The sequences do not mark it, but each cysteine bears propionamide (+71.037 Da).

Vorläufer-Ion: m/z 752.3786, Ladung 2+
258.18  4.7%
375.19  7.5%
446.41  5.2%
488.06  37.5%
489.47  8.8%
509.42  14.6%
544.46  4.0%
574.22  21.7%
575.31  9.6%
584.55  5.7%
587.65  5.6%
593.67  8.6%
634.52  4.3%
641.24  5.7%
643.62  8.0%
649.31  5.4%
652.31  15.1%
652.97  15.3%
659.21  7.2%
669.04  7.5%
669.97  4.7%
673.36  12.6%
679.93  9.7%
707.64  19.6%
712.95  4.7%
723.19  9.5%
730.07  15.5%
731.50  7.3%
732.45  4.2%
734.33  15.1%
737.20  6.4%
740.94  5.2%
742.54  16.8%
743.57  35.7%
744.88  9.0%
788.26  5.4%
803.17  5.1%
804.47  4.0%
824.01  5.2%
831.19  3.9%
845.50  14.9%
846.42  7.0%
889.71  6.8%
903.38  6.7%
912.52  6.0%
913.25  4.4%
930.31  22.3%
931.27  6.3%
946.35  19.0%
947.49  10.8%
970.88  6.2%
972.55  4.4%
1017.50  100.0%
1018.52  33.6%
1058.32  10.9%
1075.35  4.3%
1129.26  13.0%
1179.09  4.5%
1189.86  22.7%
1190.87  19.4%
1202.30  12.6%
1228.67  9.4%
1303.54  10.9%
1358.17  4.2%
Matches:
  SLLDETGDVGAAVEK, probability 0.99
Elemental formula: C63H106N16O26
Theoretical neutral mass: 1502.7464 Da
Precursor mass error: -2.5 ppm
Intensity explained: 35%
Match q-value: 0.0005
From protein: D-3-phosphoglycerate dehydrogenase (CPZ25_016590, A0A4P9CDB3)
Residues the ladder does not order: S1-L2, L3-D4, G10-A11, E14-K15
Assigned peaks: y2-H2O = 258.18, y3 = 375.19, y4 = 446.41, y6 = 574.22, y6 isotope = 575.31, b6-H2O = 641.24, y13^2+ = 652.31, b6 = 659.21, y7 = 673.36, precursor-H2O^2+ = 743.57, y8 = 788.26, b8 = 831.19, y9 = 845.50, y9 isotope = 846.42, b9-H2O = 912.52, b9 = 930.31, b9 isotope = 931.27, y10 = 946.35, y10 isotope = 947.49, b11 = 1058.32, y11 = 1075.35, b12 = 1129.26, b13 = 1228.67, y13 = 1303.54

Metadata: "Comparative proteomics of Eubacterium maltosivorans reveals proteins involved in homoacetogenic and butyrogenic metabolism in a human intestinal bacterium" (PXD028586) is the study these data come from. Sample origin: Eubacterium maltosivorans. Proteins were subjected to digestion with trypsin. Instrument used: LTQ Orbitrap. Fragmentation used: CID. The fragment scans are low resolution (about ±0.5 m/z).